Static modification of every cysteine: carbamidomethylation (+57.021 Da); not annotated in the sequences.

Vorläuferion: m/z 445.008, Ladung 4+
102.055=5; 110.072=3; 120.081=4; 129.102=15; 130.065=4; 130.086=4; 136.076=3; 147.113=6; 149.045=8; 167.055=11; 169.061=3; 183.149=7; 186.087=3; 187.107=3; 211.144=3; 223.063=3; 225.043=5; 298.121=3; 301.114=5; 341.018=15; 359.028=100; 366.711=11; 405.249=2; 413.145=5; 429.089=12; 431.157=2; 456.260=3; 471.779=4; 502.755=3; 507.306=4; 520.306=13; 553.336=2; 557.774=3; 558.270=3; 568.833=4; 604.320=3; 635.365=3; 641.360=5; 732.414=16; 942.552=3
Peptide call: GQDIKVPPPLPQFGRK
Posterior probability: 99%
Modifications: none; Calculated mass: 1776.0046 Da; Intensity explained: 33%; Backbone bonds with an ion: 9 of 15; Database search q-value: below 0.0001; Species: Mus musculus
Annotated peaks:
147.113 y1
507.306 y4
635.365 y5
732.414 y6
366.711 y6^2
942.552 y8
471.779 y8^2
520.306 y9^2
568.833 y10^2
186.087 b2
301.114 b3
641.360 b6
129.102 y1-18
130.086 y1-17
169.061 b2-17
405.249 PPPL internal
120.081 F immonium

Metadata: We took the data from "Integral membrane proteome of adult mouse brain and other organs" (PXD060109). This one is from Mus musculus. Protease: trypsin.